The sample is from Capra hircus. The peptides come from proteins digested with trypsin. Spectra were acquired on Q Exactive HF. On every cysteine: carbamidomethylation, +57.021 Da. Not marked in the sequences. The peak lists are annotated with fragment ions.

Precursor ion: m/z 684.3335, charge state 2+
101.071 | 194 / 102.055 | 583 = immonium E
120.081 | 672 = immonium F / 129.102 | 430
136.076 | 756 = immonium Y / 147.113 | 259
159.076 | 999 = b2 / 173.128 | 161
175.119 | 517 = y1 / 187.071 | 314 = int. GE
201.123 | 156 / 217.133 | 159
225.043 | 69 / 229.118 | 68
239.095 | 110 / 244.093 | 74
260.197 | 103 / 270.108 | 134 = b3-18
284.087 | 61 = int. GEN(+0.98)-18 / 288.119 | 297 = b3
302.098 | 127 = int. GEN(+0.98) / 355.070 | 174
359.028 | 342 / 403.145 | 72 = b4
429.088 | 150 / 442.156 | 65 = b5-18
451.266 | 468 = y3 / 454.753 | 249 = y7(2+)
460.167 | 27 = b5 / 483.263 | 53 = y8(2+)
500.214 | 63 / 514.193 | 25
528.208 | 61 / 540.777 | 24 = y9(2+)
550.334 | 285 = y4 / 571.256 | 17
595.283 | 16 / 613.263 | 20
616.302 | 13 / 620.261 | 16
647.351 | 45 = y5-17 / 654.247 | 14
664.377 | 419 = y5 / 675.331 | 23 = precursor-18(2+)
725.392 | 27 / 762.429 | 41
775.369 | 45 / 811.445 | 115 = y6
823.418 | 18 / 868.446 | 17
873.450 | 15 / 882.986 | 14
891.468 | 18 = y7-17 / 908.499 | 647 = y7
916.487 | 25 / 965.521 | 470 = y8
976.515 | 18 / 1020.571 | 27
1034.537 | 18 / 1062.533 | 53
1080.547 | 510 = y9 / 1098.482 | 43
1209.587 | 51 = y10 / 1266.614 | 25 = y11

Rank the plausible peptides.
1) TGEN(+0.98)GPFNVYLR	99%

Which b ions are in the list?
b2, b3, b4 and b5.

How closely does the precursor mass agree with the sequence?
The mass error is +0.5 ppm, as the calculated m/z is 684.3331.

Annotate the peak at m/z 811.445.
The ion y6 accounts for m/z 811.445: the last 6 residues (FNVYLR), charge 1+.